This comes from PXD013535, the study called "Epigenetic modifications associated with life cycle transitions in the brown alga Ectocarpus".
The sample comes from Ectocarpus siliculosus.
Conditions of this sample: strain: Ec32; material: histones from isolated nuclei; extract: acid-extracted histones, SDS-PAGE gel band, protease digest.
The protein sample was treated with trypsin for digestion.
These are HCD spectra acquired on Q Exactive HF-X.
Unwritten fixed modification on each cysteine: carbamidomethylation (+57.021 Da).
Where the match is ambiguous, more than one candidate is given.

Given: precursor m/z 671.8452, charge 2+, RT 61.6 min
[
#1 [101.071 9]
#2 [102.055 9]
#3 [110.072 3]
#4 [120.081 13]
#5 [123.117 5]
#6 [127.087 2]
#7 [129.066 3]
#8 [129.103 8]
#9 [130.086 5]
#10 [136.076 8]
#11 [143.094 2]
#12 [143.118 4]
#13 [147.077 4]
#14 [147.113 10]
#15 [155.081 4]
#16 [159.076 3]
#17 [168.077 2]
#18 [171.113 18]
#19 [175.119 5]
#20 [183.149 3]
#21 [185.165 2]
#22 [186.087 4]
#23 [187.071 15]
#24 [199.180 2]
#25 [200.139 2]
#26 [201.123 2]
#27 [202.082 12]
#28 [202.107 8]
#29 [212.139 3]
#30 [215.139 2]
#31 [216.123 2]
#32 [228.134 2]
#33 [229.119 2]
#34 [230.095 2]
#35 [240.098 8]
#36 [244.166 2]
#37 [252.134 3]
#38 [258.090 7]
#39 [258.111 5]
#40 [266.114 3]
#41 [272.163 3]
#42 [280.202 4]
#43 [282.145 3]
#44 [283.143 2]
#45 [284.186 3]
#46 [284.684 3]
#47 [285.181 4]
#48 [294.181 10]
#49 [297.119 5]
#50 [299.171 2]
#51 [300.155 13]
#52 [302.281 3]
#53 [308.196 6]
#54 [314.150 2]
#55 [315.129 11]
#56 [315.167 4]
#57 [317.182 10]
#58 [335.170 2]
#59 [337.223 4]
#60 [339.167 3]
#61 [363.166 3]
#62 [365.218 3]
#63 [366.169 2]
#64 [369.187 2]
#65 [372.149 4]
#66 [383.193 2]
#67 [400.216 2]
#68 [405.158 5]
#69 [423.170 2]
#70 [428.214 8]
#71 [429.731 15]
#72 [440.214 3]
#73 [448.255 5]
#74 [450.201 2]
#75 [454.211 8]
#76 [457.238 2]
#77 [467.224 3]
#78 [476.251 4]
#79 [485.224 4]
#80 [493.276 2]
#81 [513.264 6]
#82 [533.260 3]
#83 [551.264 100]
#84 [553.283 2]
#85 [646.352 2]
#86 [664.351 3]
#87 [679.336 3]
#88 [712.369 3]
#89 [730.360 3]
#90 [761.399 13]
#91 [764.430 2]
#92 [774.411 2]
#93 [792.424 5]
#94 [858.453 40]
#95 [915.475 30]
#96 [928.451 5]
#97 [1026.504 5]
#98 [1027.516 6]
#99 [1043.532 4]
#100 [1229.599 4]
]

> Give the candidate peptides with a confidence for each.
LGEQGPPIPCFK
Certainty: very strong, 99%

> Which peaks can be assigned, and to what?
imm. Q 101.07
imm. E 102.06
imm. F 120.08
int(GP-CO) 127.09
y1-H2O+ 129.10
y1-NH3+ 130.09
a2+ 143.12
y1+ 147.11
int(GP) 155.08
int(GE-CO) 159.08
b2+ 171.11
int(QG) 186.09
int(GE) 187.07
int(PC-CO) 230.10
int(GPP) 252.13
int(PC) 258.09
a3+ 272.16
b3-H2O+ 282.15
y2+ 294.18
int(GEQ-H2O) 297.12
b3+ 300.16
int(PPI) 308.20
int(GEQ) 315.13
int(GPPI) 365.22
int(GEQG) 372.15
a4+ 400.22
int(PCF) 405.16
b4+ 428.21
y7++ 429.73
y3+ 454.21
b5-H2O+ 467.22
y4+ 551.26
y5+ 664.35
b7+ 679.34
y6+ 761.40
a8+ 764.43
b8-H2O+ 774.41
b8+ 792.42
y7+ 858.45
y8+ 915.48
y9-NH3+ 1026.50
y9-NH3+ isotope 1027.52
y9+ 1043.53
y11+ 1229.60

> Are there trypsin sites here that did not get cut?
No missed cleavages.

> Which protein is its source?
N/a (Copine, D7FXN0), residues 183 to 194.